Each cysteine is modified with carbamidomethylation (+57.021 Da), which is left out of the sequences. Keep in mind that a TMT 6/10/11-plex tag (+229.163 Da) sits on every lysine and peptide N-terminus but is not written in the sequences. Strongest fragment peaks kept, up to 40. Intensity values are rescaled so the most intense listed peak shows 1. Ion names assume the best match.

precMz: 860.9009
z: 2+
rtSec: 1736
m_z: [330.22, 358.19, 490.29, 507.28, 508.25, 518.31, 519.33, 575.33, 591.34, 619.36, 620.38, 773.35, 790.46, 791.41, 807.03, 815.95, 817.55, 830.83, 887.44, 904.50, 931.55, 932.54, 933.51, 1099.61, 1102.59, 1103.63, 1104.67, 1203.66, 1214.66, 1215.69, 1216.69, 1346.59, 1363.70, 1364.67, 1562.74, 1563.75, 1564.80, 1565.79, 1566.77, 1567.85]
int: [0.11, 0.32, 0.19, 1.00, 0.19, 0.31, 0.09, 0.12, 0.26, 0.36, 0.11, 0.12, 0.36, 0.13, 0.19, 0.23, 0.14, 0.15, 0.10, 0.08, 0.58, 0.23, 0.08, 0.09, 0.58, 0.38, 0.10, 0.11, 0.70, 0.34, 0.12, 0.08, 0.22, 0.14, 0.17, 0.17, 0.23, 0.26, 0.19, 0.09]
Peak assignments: 507.28 = y4; 1214.66 = b9; 931.55 = b6; 1102.59 = y10; 1103.63 = y10 isotope; 790.46 = y7; 619.36 = b3; 1215.69 = b9 isotope; 358.19 = b1; 518.31 = b2; 591.34 = a3; 932.54 = b6 isotope; 1363.70 = y12; 508.25 = y4 isotope; 490.29 = a2 or y4-NH3; 1364.67 = y12 isotope; 817.55 = b5; 791.41 = y7 isotope; 773.35 = y7-NH3; 330.22 = a1 or y3-NH3; 1203.66 = y11; 620.38 = b3 isotope; 887.44 = y8-NH3; 1099.61 = b8; 519.33 = b2 isotope; 1346.59 = y12-NH3; 904.50 = y8
Likeliest peptide: QCTPTNPADCTAR [confident]
Formula: C65[13C]4H114N21[15N]O25S2
Precursor mass error: +0.1 ppm
Intensity explained: 78%
Protein: Uncharacterized protein (PECAL_5P19490, A0A8J2SXW6)
Protein's organism: Pelagomonas calceolata

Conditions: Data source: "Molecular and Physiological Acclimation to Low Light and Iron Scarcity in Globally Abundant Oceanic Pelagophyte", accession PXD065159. Sample source (organism): Pelagomonas calceolata. The study examines how the marine pelagophyte Pelagomonas calceolata acclimates to combined iron and light limitation. Cultures grown at high or low light and iron replete, deplete, or iron-resupplied were sampled at day and night for TMT-labelled proteomics, pooled into five TMT 10-plex sets with internal reference channels and fractionated by high-pH chromatography. enzyme=trypsin. For these measurements the instrument was LTQ Orbitrap Velos and fragmentation was done by CID. Fragment tolerance: 0.5 m/z.